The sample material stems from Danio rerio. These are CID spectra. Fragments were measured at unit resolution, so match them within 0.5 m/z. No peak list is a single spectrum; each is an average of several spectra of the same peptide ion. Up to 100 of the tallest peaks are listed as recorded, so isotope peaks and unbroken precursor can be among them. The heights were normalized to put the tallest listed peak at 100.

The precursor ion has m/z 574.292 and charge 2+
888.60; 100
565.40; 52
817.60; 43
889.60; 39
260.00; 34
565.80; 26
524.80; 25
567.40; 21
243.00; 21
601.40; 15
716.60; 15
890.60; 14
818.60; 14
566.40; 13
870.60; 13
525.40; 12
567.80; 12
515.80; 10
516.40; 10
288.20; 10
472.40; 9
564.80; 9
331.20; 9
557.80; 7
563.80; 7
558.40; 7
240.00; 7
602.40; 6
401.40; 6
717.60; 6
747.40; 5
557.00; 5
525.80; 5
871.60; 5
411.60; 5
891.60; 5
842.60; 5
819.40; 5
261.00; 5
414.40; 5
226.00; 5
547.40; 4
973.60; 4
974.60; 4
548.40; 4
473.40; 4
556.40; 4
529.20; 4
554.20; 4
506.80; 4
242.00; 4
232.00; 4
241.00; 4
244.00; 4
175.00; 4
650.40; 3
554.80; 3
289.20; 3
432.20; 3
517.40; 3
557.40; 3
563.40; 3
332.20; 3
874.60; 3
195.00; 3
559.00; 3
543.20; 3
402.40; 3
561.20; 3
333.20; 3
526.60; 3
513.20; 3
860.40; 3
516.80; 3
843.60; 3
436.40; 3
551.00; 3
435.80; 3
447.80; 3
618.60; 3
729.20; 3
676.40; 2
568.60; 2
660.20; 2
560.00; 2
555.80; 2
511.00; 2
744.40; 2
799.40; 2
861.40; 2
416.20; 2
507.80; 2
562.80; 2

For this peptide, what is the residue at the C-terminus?
R, that is, arginine.

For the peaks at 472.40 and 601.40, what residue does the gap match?
A residue mass of 129.04, that of glutamate (E), matches the observed gap of 129.00.

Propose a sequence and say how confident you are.
VC(cam)ATDEALLR [99%]

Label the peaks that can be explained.
260.00  b2
288.20  y2
331.20  b3
401.40  y3
432.20  b4
472.40  y4
515.80  y9-H2O++
524.80  y9++
529.20  b5-H2O
547.40  b5
565.40  precursor-H2O++
601.40  y5
602.40  y5 13C
676.40  b6
716.60  y6
717.60  y6 13C
747.40  b7
817.60  y7
818.60  y7 13C
860.40  b8
870.60  y8-H2O
888.60  y8
889.60  y8 13C
973.60  b9

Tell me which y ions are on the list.
y2, y3, y4, y5, y6, y7, y8 and y9.

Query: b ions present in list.
b2, b3, b4, b5, b6, b7, b8 and b9.

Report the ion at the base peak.
m/z 888.60 corresponds to y8, i.e. the last 8 residues (ATDEALLR), charge 1+.

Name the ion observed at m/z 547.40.
The annotation at m/z 547.40 is b5, which stands for the first 5 residues (VCATD), charge 1+.